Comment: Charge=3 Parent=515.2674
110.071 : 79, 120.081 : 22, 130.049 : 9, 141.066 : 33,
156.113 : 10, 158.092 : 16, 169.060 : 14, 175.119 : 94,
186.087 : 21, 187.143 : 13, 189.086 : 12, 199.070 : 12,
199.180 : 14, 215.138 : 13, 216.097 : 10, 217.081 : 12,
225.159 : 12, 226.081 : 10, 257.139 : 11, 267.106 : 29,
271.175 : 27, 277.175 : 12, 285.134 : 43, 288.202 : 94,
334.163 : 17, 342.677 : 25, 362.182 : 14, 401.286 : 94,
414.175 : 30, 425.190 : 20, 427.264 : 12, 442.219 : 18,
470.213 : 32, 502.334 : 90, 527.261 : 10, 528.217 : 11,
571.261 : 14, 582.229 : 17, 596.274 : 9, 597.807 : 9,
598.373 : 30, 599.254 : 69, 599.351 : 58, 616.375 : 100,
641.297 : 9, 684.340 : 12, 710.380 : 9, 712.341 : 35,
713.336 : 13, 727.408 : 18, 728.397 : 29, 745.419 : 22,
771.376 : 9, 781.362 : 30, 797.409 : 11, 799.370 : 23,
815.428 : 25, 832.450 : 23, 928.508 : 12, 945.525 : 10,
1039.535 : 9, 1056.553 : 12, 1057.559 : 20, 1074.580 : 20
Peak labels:
  110.071 H immonium
  120.081 F immonium
  158.092 a2
  169.060 b2-NH3
  175.119 y1
  186.087 b2
  187.143 int(TL-CO)
  189.086 int(SE-CO)
  199.070 int(SE-H2O)
  215.138 int(TL)
  216.097 int(NT)
  217.081 int(SE)
  257.139 int(FH-CO)
  267.106 int(HE)
  271.175 y2-NH3
  285.134 int(FH)
  288.202 y2
  401.286 y3
  414.175 int(FHE)
  442.219 a4
  470.213 b4
  502.334 y4
  527.261 int(FHEL)
  528.217 int(NFHE)
  571.261 a5
  582.229 b5-NH3
  597.807 y10-NH3 2+
  599.254 b5
  599.351 y5-NH3
  616.375 y5
  684.340 a6
  712.341 b6
  727.408 y6-H2O
  728.397 y6-NH3
  745.419 y6
  771.376 a7
  781.362 b7-H2O
  799.370 b7
  815.428 y7-NH3
  832.450 y7
  928.508 y8-NH3
  945.525 y8
  1057.559 y9-NH3
  1074.580 y9
Leading candidate: ANFHELSENTLIR
Confidence in the match: 99%
Alternative assignments: n/a
Molecular formula: C67H106N20O22 | Mass error: +0.9 ppm | Intensity explained: 82% | Backbone bonds with an ion: 10 of 12 | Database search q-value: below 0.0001 | Protein's organism: Mytilus edulis | Measured neutral mass: 1542.780 Da

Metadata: organism=Mytilus edulis. The sample: material: digestive gland mitochondria; extract: phosphoprotein enrichment; treatment: hypoxia-reoxygenation (10 min anoxia, 15 min reoxygenation). The sample was digested using trypsin. Instrument: Q Exactive.